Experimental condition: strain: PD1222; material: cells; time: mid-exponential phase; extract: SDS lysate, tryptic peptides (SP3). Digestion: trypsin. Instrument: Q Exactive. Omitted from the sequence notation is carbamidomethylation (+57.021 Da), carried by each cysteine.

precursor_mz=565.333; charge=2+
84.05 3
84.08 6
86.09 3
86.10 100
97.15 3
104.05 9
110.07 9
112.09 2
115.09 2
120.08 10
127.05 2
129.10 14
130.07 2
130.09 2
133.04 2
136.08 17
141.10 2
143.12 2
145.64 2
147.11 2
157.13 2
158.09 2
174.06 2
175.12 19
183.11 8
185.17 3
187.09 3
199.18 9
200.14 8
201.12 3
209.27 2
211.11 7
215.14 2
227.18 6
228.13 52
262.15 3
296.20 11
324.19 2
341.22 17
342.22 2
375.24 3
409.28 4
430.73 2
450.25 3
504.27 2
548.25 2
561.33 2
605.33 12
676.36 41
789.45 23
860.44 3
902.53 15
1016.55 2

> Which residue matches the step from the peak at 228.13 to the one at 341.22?
Spacing 113.09 -> leucine or isoleucine (L/I), residue mass 113.08.

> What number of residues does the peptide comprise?
A total of 10 residues.

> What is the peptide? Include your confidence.
LNLLATESIR, 99%

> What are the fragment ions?
84.05,immonium E-H2O
86.10,immonium L/I
112.09,immonium R-NH3
158.09,y(1)-NH3
175.12,y(1)
183.11,SI-H2O internal
199.18,LL-CO internal
200.14,a(2)
201.12,SI internal
211.11,b(2)-NH3
227.18,LL internal
228.13,b(2)
324.19,b(3)-NH3
341.22,b(3)
375.24,y(3)
504.27,y(4)
605.33,y(5)
676.36,y(6)
789.45,y(7)
902.53,y(8)

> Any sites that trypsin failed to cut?
Zero.

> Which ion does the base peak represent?
The ion at m/z 86.10 is immonium L/I, corresponding to the immonium ion of leucine or isoleucine.

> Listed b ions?
b2 and b3.

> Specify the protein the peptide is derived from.
Transcriptional regulator, MarR family (Pden_1198, A1B1A9), residues 18 to 27.